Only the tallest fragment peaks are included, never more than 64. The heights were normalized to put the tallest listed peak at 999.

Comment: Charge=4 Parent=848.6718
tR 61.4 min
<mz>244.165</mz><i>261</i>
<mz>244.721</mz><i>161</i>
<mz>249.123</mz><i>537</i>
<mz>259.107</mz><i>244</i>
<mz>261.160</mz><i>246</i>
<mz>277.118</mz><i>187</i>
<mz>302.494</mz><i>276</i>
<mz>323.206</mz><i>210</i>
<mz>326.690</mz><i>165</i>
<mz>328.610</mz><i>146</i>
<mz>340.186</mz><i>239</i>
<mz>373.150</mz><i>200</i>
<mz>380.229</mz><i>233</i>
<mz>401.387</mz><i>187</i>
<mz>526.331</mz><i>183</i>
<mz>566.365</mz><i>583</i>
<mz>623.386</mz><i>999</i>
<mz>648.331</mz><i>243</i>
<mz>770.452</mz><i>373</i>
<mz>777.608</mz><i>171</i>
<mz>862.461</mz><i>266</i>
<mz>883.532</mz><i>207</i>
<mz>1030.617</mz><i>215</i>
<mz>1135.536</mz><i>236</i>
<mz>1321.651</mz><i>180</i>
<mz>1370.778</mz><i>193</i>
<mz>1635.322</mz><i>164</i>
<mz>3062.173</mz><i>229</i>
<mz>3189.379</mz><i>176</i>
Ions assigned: [(244.165, "y(2) +PK"), (526.331, "y(4) +PK[+57.0215]"), (623.386, "y(5) +P"), (770.452, "y(6) +F"), (883.532, "y(7) +L"), (1030.617, "y(8) +F"), (1370.778, "y(12)"), (340.186, "internal-PEL"), (380.229, "internal-PPK[+57.0215]")]
Match: SC[+57.0215]DKTHTC[+57.0215]PPC[+57.0215]PAPELLGGPSVFLFPPK[+57.0215]PK
Probability correct: 0.40
Lower-ranked matches: none of these, probability 0.60

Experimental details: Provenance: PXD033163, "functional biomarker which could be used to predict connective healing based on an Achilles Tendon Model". Taxonomy: Homo sapiens. Sample conditions: material: Achilles tendon biopsy; clinical group: acute Achilles tendon rupture; method: C18 nanoLC, Q Exactive HF, data-dependent HCD. For digestion, trypsin was used. Fragmentation was carried out by HCD.